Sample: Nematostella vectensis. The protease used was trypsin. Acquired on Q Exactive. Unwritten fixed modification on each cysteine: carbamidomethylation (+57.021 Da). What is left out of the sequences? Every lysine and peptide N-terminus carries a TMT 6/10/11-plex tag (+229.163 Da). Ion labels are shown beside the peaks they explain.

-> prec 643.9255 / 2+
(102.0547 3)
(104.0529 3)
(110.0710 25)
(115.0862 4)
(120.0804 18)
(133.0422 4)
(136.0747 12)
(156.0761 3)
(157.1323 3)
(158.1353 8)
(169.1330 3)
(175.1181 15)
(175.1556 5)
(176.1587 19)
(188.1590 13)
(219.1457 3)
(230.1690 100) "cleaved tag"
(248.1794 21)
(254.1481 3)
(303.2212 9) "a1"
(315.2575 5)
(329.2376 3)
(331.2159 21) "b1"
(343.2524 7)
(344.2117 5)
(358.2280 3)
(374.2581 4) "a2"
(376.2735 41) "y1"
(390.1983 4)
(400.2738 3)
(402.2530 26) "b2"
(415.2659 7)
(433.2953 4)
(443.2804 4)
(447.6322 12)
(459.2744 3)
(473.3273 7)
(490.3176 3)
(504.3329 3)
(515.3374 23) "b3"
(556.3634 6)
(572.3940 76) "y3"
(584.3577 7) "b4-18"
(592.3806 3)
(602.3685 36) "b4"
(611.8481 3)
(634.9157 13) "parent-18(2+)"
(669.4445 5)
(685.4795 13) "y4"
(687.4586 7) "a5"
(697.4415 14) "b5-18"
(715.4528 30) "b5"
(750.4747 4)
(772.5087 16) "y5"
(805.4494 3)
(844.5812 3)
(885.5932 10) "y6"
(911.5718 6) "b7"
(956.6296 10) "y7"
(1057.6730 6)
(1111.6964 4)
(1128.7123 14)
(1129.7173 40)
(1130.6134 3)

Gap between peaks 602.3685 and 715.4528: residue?
Taking the difference yields 113.0843, in agreement with leucine or isoleucine (L/I), residue mass 113.0841.

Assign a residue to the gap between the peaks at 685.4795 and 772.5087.
The match is serine (S): gap 87.0292, residue mass 87.0320.

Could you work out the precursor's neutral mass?
1285.836 Da, from (m/z − 1.00728) × 2.

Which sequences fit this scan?
TALSLPVK, 0.99